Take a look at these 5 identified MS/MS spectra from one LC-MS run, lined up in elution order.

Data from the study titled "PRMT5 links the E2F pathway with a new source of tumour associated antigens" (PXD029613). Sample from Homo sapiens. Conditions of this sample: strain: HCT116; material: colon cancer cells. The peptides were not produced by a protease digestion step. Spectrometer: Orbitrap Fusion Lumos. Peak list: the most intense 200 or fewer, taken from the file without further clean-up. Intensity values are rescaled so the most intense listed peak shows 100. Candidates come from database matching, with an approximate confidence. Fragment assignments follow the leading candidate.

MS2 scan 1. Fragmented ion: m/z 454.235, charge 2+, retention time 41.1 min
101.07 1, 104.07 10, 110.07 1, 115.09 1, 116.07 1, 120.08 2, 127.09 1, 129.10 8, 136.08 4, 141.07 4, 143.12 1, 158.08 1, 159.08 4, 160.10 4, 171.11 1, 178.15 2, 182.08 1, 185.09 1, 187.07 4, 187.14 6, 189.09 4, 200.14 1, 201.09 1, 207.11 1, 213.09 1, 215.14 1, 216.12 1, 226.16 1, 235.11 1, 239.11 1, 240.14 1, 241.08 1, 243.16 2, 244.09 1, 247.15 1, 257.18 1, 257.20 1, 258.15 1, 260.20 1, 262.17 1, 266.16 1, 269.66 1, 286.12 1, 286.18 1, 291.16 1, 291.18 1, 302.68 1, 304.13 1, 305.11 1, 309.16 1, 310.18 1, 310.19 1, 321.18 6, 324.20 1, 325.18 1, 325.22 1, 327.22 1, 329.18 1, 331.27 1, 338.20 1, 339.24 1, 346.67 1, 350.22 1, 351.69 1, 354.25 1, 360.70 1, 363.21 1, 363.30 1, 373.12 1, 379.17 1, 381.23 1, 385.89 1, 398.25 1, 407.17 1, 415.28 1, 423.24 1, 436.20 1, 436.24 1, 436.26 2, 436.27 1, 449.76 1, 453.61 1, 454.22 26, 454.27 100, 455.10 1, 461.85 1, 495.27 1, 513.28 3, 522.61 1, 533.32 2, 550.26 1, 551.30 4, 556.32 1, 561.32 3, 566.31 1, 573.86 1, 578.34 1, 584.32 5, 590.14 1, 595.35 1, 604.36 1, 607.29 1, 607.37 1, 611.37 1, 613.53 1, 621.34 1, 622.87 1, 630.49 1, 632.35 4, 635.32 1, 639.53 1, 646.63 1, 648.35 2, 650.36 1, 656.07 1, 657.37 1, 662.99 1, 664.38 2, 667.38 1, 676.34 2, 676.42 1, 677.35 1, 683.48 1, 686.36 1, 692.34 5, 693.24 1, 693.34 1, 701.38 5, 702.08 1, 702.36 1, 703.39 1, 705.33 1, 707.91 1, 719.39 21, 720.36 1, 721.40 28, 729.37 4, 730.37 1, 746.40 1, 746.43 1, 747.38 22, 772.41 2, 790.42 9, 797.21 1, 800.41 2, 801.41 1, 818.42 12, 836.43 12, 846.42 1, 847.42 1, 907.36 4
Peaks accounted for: 551.30 is y5; 664.38 is y6 +L; 721.40 is y7 +G; 836.43 is y8 +D; 187.07 is b2 +AD; 244.09 is b3 +G; 513.28 is b5 +LR; 584.32 is b6 +A; 747.38 is b7 +Y; 818.42 is b8 +A; 495.27 is b5-18; 566.31 is b6-18; 729.37 is b7-18; 800.41 is b8-18; 159.08 is a2; 556.32 is a6; 719.39 is a7; 790.42 is a8; 143.12 is int(GL-28); 171.11 is int(GL); 207.11 is int(AY-28); 235.11 is int(AY); 327.22 is int(GLR); 398.25 is int(GLRA); 136.08 is Y immonium; 730.37 is b7-18+i; 801.41 is b8-18+i
Proposed peptides: {"ADGLRAYAA": "99%"}
PTMs: none
Monoisotopic mass: 906.4559 Da
Share of listed intensity explained: 36%
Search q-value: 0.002
Organism: Homo sapiens
Residues the ladder does not order: none

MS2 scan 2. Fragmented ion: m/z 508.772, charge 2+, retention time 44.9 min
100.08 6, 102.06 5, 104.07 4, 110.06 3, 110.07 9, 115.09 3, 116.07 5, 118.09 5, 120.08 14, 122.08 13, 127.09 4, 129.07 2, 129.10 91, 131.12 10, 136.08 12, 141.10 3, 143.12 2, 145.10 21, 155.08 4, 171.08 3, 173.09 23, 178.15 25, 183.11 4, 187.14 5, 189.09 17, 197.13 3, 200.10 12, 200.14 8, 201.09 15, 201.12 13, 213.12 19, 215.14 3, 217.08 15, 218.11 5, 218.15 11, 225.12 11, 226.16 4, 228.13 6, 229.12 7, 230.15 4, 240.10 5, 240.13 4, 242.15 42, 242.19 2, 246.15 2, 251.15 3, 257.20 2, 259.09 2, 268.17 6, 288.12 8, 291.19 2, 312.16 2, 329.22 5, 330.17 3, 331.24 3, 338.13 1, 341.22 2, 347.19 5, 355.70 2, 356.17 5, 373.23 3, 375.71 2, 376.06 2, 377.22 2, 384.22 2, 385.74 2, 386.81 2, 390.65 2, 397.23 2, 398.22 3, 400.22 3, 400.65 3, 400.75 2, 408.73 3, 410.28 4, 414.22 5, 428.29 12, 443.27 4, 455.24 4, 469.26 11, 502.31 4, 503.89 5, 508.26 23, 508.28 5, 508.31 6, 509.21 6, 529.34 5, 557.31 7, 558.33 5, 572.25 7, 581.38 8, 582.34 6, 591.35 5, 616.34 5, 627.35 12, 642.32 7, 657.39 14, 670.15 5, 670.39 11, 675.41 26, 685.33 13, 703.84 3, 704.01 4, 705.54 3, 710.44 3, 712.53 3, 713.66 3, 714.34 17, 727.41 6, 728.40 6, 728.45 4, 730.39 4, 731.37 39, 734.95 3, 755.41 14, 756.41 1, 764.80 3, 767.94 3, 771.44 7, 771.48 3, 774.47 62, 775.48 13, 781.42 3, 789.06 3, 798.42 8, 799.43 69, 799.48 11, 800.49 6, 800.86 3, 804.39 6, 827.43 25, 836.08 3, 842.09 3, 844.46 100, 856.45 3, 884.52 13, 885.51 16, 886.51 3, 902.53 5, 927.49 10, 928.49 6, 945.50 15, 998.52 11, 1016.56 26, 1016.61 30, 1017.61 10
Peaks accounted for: 218.11 is y2 +QA; 616.34 is y5 +RLE; 731.37 is y6 +D; 844.46 is y7 +L; 945.50 is y8 +T; 173.09 is b2 +AT; 557.31 is b5 +LDR; 670.39 is b6 +L; 799.43 is b7 +E; 400.22 is b7(2+); 927.49 is b8 +Q; 200.10 is y2-18; 201.09 is y2-17; 714.34 is y6-17; 827.43 is y7-17; 414.22 is y7-17(2+); 155.08 is b2-18; 268.17 is b3-18; 781.42 is b7-18; 455.24 is b8-18(2+); 145.10 is a2; 771.44 is a7; 312.16 is int(TLD-18); 330.17 is int(TLD); 102.06 is E immonium
Proposed peptides: {"ATLDRLEQA": "99%"}
PTMs: none
Monoisotopic mass: 1015.5298 Da
Share of listed intensity explained: 30%
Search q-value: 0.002
Organism: Homo sapiens
Residues the ladder does not order: none
Apparently also in the isolation window: SEAFHLIKA/2 at m/z 508.28, with 217.08 is b2; 218.15 is y2; 288.12 is b3; 331.24 is y3; 572.25 is b5; 581.38 is y5; 685.33 is b6; 728.45 is y6; 798.42 is b7; 799.48 is y7

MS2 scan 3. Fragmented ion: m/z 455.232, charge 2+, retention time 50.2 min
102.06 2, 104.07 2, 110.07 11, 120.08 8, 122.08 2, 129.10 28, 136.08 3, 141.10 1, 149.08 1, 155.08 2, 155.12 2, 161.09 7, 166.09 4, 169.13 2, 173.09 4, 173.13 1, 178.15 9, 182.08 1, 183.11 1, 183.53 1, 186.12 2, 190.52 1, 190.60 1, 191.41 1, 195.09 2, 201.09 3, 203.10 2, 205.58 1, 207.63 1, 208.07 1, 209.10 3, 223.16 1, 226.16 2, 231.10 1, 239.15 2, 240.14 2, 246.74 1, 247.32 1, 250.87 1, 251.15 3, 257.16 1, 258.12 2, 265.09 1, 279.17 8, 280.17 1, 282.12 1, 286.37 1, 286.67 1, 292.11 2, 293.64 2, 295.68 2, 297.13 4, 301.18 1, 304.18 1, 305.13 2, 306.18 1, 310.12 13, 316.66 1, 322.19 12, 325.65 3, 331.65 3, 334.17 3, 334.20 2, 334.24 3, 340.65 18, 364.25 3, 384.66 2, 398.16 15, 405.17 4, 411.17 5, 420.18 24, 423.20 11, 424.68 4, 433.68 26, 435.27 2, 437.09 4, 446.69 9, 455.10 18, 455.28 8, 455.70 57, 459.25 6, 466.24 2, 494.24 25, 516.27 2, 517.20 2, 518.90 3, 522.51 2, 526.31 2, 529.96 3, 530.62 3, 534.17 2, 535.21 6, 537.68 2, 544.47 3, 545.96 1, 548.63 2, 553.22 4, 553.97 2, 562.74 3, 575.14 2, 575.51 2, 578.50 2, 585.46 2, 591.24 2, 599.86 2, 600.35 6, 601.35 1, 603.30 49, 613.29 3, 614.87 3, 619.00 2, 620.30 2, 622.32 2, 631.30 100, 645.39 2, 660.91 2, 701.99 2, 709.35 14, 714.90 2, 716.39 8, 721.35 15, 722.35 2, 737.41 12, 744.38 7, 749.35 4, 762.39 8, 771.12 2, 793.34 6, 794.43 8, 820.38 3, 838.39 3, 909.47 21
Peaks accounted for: 166.09 is y1 +F; 279.17 is y2 +I; 600.35 is y5 +LAH; 737.41 is y6 +H; 794.43 is y7 +G; 310.12 is b3 +DGH; 423.20 is b4 +L; 494.24 is b5 +A; 631.30 is b6 +H; 744.38 is b7 +I; 292.11 is b3-18; 613.29 is b6-18; 282.12 is a3; 466.24 is a5; 603.30 is a6; 716.39 is a7; 322.19 is int(HLA); 435.27 is int(LAHI); 459.25 is int(HLAH); 110.07 is H immonium; 120.08 is F immonium; 280.17 is y2+i; 601.35 is y5+i
Proposed peptides: {"DGHLAHIF": "99%"}
PTMs: none
Monoisotopic mass: 908.4505 Da
Share of listed intensity explained: 38%
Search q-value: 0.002
Organism: Homo sapiens
Residues the ladder does not order: none

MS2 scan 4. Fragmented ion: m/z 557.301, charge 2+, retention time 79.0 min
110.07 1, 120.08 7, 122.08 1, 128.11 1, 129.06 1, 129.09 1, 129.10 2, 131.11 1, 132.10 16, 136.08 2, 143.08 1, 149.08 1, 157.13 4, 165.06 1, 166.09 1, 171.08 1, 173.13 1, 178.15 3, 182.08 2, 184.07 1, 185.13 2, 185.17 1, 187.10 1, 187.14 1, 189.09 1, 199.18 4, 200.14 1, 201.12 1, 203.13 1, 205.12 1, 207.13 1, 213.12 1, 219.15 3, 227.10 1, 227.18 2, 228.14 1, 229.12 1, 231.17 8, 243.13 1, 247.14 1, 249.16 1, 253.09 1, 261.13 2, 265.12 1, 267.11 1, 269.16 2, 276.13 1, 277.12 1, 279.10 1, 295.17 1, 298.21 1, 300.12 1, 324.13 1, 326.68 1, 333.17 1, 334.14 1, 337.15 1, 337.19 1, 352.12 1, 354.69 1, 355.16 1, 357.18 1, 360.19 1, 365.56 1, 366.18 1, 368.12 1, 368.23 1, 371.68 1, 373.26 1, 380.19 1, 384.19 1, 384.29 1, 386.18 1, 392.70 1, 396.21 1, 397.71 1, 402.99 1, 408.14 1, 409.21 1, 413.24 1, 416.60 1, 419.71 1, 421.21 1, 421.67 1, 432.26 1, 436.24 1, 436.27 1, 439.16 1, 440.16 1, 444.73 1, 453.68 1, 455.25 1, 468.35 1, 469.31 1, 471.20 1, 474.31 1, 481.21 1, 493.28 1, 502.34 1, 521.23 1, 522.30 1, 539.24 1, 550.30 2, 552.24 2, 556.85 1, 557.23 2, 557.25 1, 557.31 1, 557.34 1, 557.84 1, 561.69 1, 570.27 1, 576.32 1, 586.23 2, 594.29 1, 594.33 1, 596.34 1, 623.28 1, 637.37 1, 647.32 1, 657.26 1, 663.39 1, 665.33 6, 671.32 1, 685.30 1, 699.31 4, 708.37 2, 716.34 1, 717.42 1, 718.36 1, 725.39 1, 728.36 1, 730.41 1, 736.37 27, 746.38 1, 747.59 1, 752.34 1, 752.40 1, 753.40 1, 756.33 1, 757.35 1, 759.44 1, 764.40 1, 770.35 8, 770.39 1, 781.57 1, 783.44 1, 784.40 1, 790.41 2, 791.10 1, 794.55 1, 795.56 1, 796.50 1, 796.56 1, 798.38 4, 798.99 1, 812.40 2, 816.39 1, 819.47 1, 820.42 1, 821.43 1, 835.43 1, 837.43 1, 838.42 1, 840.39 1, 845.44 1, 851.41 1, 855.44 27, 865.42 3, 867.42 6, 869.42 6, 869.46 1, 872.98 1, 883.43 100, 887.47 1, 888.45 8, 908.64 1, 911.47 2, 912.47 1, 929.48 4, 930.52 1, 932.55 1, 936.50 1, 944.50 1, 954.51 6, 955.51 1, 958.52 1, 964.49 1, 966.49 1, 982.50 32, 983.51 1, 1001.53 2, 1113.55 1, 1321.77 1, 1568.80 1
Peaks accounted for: 132.10 is y1 +L; 231.17 is y2 +V; 816.39 is y7; 929.48 is y8 +L; 185.13 is b2 +AL; 298.21 is b3 +L; 413.24 is b4 +D; 550.30 is b5 +H; 665.33 is b6 +D; 333.17 is b6(2+); 736.37 is b7 +A; 883.43 is b8 +F; 982.50 is b9 +V; 798.38 is y7-18; 911.47 is y8-18; 647.32 is b6-18; 718.36 is b7-18; 865.42 is b8-18; 964.49 is b9-18; 157.13 is a2; 522.30 is a5; 708.37 is a7; 855.44 is a8; 954.51 is a9; 199.18 is int(LL-28); 201.12 is int(LD-28); 219.15 is int(FV-28); 227.18 is int(LL); 229.12 is int(LD); 247.14 is int(FV); 253.09 is int(DH); 324.13 is int(HDA); 334.14 is int(DAF); 366.18 is int(LDH); 368.12 is int(DHD); 439.16 is int(DHDA); 471.20 is int(HDAF); 481.21 is int(LDHD); 110.07 is H immonium; 120.08 is F immonium; 440.16 is int(DHDA)+i; 912.47 is y8-18+i; 955.51 is a9+i; 983.51 is b9+i
Proposed peptides: {"ALLDHDAFVL": "99%"}
PTMs: none
Monoisotopic mass: 1112.5866 Da
Share of listed intensity explained: 69%
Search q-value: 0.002
Organism: Homo sapiens
Residues the ladder does not order: A1-L2

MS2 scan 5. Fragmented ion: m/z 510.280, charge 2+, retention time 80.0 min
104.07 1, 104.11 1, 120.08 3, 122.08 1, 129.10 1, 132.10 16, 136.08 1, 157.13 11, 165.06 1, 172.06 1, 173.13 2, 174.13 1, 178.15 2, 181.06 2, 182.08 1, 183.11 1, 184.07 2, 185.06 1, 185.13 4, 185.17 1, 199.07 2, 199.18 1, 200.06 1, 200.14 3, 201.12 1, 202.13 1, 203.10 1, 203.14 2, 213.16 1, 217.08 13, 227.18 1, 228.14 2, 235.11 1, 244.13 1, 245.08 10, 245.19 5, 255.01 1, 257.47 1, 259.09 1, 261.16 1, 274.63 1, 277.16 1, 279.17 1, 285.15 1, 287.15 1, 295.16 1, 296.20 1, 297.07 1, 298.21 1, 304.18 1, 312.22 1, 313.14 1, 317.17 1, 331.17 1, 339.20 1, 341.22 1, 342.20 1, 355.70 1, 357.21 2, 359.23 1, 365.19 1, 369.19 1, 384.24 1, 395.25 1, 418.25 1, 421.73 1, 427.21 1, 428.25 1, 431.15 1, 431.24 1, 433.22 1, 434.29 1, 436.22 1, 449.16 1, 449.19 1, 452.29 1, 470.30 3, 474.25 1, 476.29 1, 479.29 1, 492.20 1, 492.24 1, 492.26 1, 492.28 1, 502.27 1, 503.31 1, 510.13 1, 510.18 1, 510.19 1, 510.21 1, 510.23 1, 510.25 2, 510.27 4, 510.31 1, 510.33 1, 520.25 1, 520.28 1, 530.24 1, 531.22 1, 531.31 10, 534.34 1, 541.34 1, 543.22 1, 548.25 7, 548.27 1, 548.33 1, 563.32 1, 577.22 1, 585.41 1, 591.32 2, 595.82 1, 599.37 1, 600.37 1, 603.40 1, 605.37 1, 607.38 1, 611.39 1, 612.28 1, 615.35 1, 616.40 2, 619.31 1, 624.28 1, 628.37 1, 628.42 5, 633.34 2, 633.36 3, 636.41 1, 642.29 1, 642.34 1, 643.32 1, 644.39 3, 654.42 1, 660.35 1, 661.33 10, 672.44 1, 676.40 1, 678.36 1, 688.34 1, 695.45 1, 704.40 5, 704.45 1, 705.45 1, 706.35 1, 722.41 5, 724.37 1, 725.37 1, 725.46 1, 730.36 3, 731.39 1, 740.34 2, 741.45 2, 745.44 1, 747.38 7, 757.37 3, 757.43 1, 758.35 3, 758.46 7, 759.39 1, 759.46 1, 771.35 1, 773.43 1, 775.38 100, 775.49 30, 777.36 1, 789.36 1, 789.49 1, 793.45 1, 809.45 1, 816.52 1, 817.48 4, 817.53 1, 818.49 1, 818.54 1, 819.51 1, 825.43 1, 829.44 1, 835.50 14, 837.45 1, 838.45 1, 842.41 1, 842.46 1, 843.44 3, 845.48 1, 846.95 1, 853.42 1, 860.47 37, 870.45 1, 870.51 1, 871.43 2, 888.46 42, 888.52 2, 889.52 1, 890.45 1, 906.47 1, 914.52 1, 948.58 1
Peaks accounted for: 132.10 is y1 +L; 245.19 is y2 +I; 359.23 is y3 +N; 628.42 is y5 +RI; 775.49 is y6 +F; 245.08 is b2 +DE; 548.25 is b4 +FR; 274.63 is b4(2+); 661.33 is b5 +I; 331.17 is b5(2+); 775.38 is b6 +N; 888.46 is b7 +I; 227.18 is y2-18; 341.22 is y3-18; 342.20 is y3-17; 611.39 is y5-17; 758.46 is y6-17; 530.24 is b4-18; 531.22 is b4-17; 643.32 is b5-18; 757.37 is b6-18; 758.35 is b6-17; 870.45 is b7-18; 871.43 is b7-17; 436.22 is b7-17(2+); 217.08 is a2; 520.25 is a4; 633.34 is a5; 747.38 is a6; 860.47 is a7; 200.14 is int(IN-28); 228.14 is int(IN); 304.18 is int(FR); 384.24 is int(RIN); 433.22 is int(EFR); 531.31 is int(FRIN); 120.08 is F immonium; 759.46 is y6-17+i
Proposed peptides: {"DEFRINIL": "99%"}
PTMs: none
Monoisotopic mass: 1018.5447 Da
Share of listed intensity explained: 68%
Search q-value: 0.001
Organism: Homo sapiens
Residues the ladder does not order: D1-E2
Apparently also in the isolation window: ALLDKLYAL/2 at m/z 510.31, with 185.13 is b2; 203.14 is y2; 298.21 is b3; 479.29 is y4; 541.34 is b5; 607.38 is y5; 654.42 is b6; 722.41 is y6; 817.48 is b7; 835.50 is y7; 888.52 is b8; 948.58 is y8